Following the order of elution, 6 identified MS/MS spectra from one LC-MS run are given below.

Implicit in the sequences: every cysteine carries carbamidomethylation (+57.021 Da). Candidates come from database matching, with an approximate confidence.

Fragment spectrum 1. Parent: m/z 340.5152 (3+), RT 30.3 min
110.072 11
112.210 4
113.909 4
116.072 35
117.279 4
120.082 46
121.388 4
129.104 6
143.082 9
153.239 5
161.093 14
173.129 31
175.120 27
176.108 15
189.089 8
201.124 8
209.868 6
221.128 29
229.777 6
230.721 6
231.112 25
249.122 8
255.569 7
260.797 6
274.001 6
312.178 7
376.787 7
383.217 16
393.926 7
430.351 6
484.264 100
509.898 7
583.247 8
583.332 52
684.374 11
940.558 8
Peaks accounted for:
y1 +R	175.120
y2 +H	312.178
y3 +A	383.217
y4 +T	484.264
y5 +V	583.332
y6 +T	684.374
b2 +ST	189.089
a2	161.093
int(TV-CO)	173.129
int(TV)	201.124
int(TF-CO)	221.128
int(TF-H2O)	231.112
int(TF)	249.122
Imm-H	110.072
Imm-F	120.082
Match: STFTVTAHR (almost certain)
Modified residues: none | Elemental formula: C44H70N14O14 | Stretches of unproven order: S1-T2

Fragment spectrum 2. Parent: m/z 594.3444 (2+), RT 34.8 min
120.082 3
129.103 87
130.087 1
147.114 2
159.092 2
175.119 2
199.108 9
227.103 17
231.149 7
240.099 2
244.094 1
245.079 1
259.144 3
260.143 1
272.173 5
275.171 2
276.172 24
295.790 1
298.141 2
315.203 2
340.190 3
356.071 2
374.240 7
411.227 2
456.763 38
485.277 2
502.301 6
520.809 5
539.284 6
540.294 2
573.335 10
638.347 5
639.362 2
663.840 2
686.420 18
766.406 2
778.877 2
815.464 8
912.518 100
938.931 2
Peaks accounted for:
y1 +K	147.114
y3 +GA	275.171
y4 +V	374.240
y5 +Q	502.301
y6 +A	573.335
y7 +I	686.420
y8 +E	815.464
y9 +P	912.518
y9^2	456.763
y10^2 +K	520.809
b2 +FK	276.172
y1-H2O	129.103
y1-NH3	130.087
y5-NH3	485.277
b2-NH3	259.144
int(PE-CO)	199.108
int(PE)	227.103
int(PEI)	340.190
int(PEIA)	411.227
int(PEIAQ)	539.284
int(PEIAQV)	638.347
Imm-F	120.082
Match: FKPEIAQVGAK (almost certain)
Modified residues: none | Elemental formula: C55H90N14O15 | Stretches of unproven order: G9-A10

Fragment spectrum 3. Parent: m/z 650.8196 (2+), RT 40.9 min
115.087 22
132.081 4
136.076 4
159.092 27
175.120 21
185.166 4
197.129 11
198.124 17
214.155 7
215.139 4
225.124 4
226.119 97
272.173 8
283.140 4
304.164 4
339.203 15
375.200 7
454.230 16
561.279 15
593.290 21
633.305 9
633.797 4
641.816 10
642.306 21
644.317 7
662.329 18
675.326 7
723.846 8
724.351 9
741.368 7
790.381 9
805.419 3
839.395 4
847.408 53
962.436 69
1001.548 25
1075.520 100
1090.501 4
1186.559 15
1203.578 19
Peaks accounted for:
y1 +R	175.120
y2 +E	304.164
y3 +A	375.200
y4 +W	561.279
y5 +T	662.329
y6 +Q	790.381
y7 +G	847.408
y8 +D	962.436
y9 +I	1075.520
y10 +Q	1203.578
b2 +PQ	226.119
b3 +I	339.203
b4 +D	454.230
y5-H2O	644.317
y10-NH3	1186.559
y10-H2O^2	593.290
a2	198.124
parent-H2O^2	641.816
parent-NH3^2	642.306
Imm-W	159.092
Match: PQIDGQTWAER (almost certain)
Modified residues: none | Elemental formula: C56H85N17O19 | Stretches of unproven order: none

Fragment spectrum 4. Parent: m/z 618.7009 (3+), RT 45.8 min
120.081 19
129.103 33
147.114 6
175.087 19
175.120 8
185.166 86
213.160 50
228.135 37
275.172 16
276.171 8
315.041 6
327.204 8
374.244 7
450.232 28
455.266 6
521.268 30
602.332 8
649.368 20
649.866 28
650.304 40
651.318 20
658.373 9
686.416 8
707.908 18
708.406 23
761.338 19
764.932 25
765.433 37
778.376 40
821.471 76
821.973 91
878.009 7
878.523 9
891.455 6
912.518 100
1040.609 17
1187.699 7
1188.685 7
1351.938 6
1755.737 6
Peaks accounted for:
y1 +K	147.114
y3 +GA	275.172
y4 +V	374.244
y7 +IAQ	686.416
y9 +PE	912.518
y10 +K	1040.609
y11 +F	1187.699
y12^2 +Q	658.373
y13^2 +V	707.908
y14^2 +N	764.932
y15^2 +L	821.471
y16^2 +I	878.009
b2 +VI	213.160
y1-H2O	129.103
y12-H2O^2	649.368
y12-NH3^2	649.866
a2	185.166
int(LN)	228.135
int(FK)	276.171
int(LNV)	327.204
int(LNVQ)	455.266
Imm-F	120.081
y13^2+i	708.406
y14^2+i	765.433
y15^2+i	821.973
Match: VILNVQFKPEIAQVGAK (almost certain)
Modified residues: none | Elemental formula: C86H144N22O23 | Stretches of unproven order: P9-E10, I11-Q13, G15-A16

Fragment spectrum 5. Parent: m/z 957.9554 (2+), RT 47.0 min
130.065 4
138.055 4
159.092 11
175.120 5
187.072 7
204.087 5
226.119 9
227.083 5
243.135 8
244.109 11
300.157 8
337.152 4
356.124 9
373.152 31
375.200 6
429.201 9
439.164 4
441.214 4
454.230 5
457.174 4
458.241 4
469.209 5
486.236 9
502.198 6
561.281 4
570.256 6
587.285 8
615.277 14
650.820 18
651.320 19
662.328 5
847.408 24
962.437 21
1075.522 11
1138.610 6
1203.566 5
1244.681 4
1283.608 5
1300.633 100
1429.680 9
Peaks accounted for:
y1 +R	175.120
y3 +AE	375.200
y4 +W	561.281
y5 +T	662.328
y7 +GQ	847.408
y8 +D	962.437
y9 +I	1075.522
y11 +PQ	1300.633
y11^2	650.820
y12 +E	1429.680
b2 +WG	244.109
b3 +E	373.152
b4 +L	486.236
b5 +E	615.277
y11-NH3	1283.608
a4	458.241
a5	587.285
int(GE)	187.072
int(PQ)	226.119
int(EL)	243.135
int(GEL)	300.157
int(GELE)	429.201
int(PQID)	454.230
Imm-W	159.092
y11^2+i	651.320
Match: WGELEPQIDGQTWAER (almost certain)
Modified residues: none | Elemental formula: C85H123N23O28 | Stretches of unproven order: W1-G2, P6-Q7, G10-Q11, A14-E15

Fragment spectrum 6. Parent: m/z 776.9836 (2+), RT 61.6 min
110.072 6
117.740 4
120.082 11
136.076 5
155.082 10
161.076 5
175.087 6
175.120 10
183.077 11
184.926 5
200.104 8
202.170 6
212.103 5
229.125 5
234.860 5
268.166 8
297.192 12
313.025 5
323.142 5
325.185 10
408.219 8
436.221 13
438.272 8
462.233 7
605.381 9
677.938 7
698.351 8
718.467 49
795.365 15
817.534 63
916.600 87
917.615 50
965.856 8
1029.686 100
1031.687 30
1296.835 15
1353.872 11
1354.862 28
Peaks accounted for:
y1 +R	175.120
y5	605.381
y6 +L	718.467
y7 +V	817.534
y8 +V	916.600
y9 +L	1029.686
y12 +PGL	1296.835
y13 +G	1353.872
b2 +AQ	200.104
b2-NH3	183.077
int(GP)	155.082
int(GPG)	212.103
int(PGL)	268.166
Imm-F	120.082
Match: AQGPGLLVVLFALVR (almost certain)
Modified residues: none | Elemental formula: C74H125N19O17 | Stretches of unproven order: A1-Q2, P4-L6, F11-V14

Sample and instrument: Organism(s): Homo sapiens. How were the ions fragmented? By HCD.